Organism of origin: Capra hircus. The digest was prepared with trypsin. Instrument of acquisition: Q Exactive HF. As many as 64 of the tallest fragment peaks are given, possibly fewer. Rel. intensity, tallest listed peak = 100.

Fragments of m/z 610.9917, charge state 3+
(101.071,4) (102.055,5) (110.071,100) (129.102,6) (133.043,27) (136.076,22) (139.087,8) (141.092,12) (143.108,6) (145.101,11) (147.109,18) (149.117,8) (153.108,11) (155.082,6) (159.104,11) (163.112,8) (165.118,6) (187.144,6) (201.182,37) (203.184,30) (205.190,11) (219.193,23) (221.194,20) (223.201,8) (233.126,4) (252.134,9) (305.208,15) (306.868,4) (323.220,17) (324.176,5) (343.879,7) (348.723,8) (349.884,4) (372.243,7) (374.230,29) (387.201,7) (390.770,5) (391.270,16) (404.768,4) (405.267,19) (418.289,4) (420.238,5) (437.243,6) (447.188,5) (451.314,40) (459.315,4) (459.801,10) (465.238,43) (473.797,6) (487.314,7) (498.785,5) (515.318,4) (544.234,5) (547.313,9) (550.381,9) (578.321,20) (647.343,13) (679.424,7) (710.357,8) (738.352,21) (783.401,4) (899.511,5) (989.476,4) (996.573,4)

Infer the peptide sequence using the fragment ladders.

Precursor at m/z 610.9917 and 3+, hence neutral mass 1829.953 Da.

y series, reading in from the C-terminus, initial value water plus a proton (19.018):
y1 451.314: +432.296 = K(+304.21)
y2 550.381: +99.067 = V
y3 679.424: +129.043 = E
y5 899.511: +220.087 = a gap, perhaps G + Y
y6 996.573: +97.062 = P
What is left from the last y ion to MH+: 834.39 = unidentified residues

Here is the b series, read from the N-terminus and starting from a proton (1.007):
b1 465.238: +464.231 = C(+57.02) with the terminal +304.21
b2 578.321: +113.083 = L/I
b3 738.352: +160.031 = C(+57.02)
b 989.476: +251.124 = unidentified residues

Across the two ladders, b 738.352 to the complement of y 996.573: 97.04 = P
Across the two ladders, b 989.476 to the complement of y 899.511: 57.02 = G
Across the two ladders, b 989.476 to the complement of y 679.424: 163.07 = Y

The matched sequence, (+304.21)-C(+57.02)IC(+57.02)PPGYEVK(+304.21), has a theoretical mass of 1829.963 Da. Caveat: nothing in these steps tells L from I.

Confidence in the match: confident
Fragment matches:
- y1, 451.314
- y2, 550.381
- y3, 679.424
- y5, 899.511
- y6, 996.573
- y6^2+, 498.785
- y7^2+, 547.313
- b1, 465.238
- b2, 578.321
- b3, 738.352
- b6, 989.476
- a1, 437.243
- a3, 710.357
- int. PPG, 252.134
- int. PPGYE, 544.234
- imm E, 102.055
- imm C(cam), 133.043
- imm Y, 136.076
- intact tag, 305.208